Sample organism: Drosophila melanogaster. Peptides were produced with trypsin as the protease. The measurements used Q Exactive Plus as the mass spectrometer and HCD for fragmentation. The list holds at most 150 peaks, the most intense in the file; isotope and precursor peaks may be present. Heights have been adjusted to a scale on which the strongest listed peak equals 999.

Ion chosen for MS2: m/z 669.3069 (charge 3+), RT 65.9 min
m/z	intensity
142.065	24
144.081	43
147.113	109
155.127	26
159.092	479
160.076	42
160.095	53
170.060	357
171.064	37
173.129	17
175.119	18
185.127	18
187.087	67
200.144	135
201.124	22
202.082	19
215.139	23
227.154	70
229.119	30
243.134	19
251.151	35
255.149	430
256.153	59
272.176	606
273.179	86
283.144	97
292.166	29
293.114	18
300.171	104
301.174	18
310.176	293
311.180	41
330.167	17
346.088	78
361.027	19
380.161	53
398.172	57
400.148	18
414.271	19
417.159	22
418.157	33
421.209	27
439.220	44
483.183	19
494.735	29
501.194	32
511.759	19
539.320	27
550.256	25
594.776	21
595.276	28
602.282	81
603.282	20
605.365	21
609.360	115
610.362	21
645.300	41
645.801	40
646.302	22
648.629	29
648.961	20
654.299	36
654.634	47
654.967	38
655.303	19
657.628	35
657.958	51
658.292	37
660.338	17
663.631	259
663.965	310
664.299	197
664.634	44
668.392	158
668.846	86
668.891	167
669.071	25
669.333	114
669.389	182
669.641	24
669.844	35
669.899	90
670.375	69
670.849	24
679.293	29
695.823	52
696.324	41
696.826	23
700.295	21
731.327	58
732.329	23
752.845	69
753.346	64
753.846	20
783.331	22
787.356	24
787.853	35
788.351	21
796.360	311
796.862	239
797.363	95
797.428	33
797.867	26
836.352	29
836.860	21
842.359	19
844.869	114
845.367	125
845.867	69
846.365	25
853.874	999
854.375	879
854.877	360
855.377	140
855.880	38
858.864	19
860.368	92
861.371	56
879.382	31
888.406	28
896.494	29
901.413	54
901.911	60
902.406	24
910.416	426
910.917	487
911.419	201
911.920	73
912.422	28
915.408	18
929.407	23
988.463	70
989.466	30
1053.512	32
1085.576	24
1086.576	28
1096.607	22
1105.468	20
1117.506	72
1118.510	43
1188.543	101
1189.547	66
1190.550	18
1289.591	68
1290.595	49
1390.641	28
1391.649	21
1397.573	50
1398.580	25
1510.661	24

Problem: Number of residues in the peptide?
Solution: Length: 16 residues.

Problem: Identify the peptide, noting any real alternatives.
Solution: {"WLDSNTTAEKEEYEYK": 0.99}

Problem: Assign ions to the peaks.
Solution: 147.113 = y1; 310.176 = y2; 439.220 = y3; 602.282 = y4; 731.327 = y5; 860.368 = y6; 988.463 = y7; 494.735 = y7++; 1117.506 = y8; 1188.543 = y9; 594.776 = y9++; 1289.591 = y10; 645.300 = y10++; 1390.641 = y11; 695.823 = y11++; 752.845 = y12++; 796.360 = y13++; 853.874 = y14++; 910.416 = y15++; 300.171 = b2; 292.166 = y2-H2O; 421.209 = y3-H2O; 842.359 = y6-H2O; 550.256 = y8-H2O++; 787.356 = y13-H2O++; 787.853 = y13-NH3++; 844.869 = y14-H2O++; 901.413 = y15-H2O++; 700.295 = b6-NH3; 272.176 = a2; 663.631 = parent-NH3+++; 201.124 = internal-LD-CO; 202.082 = internal-SN; 229.119 = internal-LD; 293.114 = internal-EY; 418.157 = internal-DSNT; 159.092 = immonium W; 160.095 = immonium W 13C; 273.179 = a2 13C; 301.174 = b2 13C; 311.180 = y2 13C; 595.276 = y9++ 13C; 603.282 = y4 13C; 645.801 = y10++ 13C; 646.302 = y10++ 13C2; 663.965 = parent-NH3+++ 13C; 664.299 = parent-NH3+++ 13C2; 664.634 = parent-NH3+++ 13C3; 696.324 = y11++ 13C; 696.826 = y11++ 13C2; 732.329 = y5 13C; 753.346 = y12++ 13C; 753.846 = y12++ 13C2; 788.351 = y13-NH3++ 13C; 796.862 = y13++ 13C; 797.363 = y13++ 13C2; 797.867 = y13++ 13C3; 845.367 = y14-H2O++ 13C; 845.867 = y14-H2O++ 13C2; 846.365 = y14-H2O++ 13C3; 854.375 = y14++ 13C; 854.877 = y14++ 13C2; 855.377 = y14++ 13C3; 861.371 = y6 13C; 901.911 = y15-H2O++ 13C; 902.406 = y15-H2O++ 13C2; 910.917 = y15++ 13C; 911.419 = y15++ 13C2; 911.920 = y15++ 13C3; 989.466 = y7 13C; 1118.510 = y8 13C; 1189.547 = y9 13C; 1190.550 = y9 13C2; 1290.595 = y10 13C; 1391.649 = y11 13C

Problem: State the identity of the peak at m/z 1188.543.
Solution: The signal at m/z 1188.543 corresponds to y9, namely the last 9 residues (AEKEEYEYK), charge 1+.

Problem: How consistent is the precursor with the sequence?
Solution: The theoretical m/z is 669.3057, which gives an error of +1.8 ppm.

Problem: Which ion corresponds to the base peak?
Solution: m/z 853.874 = y14++; the last 14 residues (DSNTTAEKEEYEYK), charge 2+.